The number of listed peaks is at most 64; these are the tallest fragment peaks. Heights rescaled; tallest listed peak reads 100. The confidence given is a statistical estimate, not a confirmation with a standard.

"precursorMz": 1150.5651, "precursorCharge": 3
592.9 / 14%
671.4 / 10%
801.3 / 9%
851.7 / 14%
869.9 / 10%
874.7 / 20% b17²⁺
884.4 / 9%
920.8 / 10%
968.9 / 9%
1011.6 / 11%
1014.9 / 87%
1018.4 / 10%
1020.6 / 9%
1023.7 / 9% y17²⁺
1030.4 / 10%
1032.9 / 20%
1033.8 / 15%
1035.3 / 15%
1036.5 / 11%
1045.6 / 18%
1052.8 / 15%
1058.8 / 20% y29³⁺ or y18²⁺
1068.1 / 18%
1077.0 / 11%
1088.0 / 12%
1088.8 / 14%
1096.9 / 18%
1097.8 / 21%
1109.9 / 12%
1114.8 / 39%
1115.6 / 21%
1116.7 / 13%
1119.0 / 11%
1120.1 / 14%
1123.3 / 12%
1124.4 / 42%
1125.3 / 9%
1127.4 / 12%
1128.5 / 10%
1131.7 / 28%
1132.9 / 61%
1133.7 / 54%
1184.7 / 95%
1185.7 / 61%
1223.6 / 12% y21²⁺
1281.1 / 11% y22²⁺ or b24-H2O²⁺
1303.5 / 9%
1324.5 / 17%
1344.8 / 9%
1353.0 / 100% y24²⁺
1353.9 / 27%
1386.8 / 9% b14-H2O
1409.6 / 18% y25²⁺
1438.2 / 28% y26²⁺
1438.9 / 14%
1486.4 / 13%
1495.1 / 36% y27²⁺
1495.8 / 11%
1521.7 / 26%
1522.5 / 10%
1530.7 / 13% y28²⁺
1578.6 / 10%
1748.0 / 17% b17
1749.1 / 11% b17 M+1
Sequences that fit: {"YLLANGLGSDTDIAVQ[+0.9840]DDIEEEESLDIVRQK": "about even, 45%", "YLLANGLGSDTDIAVQDDIEEEESLDIVRQ[+0.9840]K": "less likely, 15%"}
Precursor neutral mass: 3448.673 Da

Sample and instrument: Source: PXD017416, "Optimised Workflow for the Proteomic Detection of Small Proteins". The sample analysed here came from Bacillus subtilis subsp. subtilis str. 168. Sample conditions: strain: 168 trp+; material: cells (intracellular proteins); extract: Lys-C digest; method: LTQ Orbitrap Elite, CID. Spectra were acquired by CID fragmentation. Fragment m/z values are accurate only to about 0.5.